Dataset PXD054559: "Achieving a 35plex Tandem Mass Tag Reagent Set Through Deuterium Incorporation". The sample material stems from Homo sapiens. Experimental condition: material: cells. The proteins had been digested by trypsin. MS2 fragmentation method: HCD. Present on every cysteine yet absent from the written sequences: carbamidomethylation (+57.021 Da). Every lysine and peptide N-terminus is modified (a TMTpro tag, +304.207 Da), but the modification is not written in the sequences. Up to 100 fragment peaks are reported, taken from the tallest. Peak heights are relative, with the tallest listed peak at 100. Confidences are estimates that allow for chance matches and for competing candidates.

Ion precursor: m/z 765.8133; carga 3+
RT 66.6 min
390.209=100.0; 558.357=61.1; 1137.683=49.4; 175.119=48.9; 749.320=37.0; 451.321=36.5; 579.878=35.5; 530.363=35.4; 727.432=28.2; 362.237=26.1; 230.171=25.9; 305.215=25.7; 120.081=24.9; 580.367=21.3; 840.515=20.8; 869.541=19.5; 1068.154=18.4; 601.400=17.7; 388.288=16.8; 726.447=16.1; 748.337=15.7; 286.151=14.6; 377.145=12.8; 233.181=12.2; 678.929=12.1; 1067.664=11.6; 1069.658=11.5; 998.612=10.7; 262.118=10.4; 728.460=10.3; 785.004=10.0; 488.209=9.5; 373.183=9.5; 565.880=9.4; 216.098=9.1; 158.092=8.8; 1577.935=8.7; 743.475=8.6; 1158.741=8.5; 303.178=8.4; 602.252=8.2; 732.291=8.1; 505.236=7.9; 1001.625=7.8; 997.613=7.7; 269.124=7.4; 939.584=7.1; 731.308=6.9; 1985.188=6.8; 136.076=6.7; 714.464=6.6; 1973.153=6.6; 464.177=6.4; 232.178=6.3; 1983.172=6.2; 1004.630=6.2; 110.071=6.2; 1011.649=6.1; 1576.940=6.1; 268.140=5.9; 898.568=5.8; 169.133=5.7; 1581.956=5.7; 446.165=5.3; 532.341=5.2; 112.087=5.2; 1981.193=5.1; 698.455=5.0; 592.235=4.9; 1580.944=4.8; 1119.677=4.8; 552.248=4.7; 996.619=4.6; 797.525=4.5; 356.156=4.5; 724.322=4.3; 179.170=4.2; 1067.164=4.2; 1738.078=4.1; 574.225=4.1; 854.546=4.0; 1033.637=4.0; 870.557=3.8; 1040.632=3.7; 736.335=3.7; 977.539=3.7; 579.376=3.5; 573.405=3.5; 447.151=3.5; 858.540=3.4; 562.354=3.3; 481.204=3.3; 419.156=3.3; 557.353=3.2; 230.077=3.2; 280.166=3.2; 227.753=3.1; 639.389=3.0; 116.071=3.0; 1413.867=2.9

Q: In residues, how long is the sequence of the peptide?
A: Residue count: 13.

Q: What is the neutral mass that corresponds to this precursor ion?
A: 2294.418 Da, obtained as 3 × (m/z − 1.00728).

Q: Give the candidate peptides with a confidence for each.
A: GPVPAKPTVLFEK
Posterior probability: 0.99

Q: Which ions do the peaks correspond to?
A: 451.321 = y1 | 580.367 = y2 | 727.432 = y3 | 840.515 = y4 | 939.584 = y5 | 1040.632 = y6 | 1137.683 = y7 | 1738.078 = y10 | 869.541 = y10(2+) | 362.237 = b1 | 558.357 = b3 | 726.447 = b5 | 1158.741 = b6 | 579.878 = b6(2+) | 678.929 = b8(2+) | 728.460 = b9(2+) | 785.004 = b10(2+) | 858.540 = b11(2+) | 562.354 = y2-18 | 1119.677 = y7-18 | 530.363 = a3 | 698.455 = a5 | 601.400 = PAK internal | 797.525 = PVPAK internal | 898.568 = PAKPTV internal | 120.081 = Imm-F | 305.215 = cleaved tag

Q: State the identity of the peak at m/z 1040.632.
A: The ion y6 gives the peak at m/z 1040.632; it corresponds to the last 6 residues (TVLFEK), charge 1+.

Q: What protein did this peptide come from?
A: Microtubule-associated protein 1S (MAP1S, Q66K74), residues 375 to 387.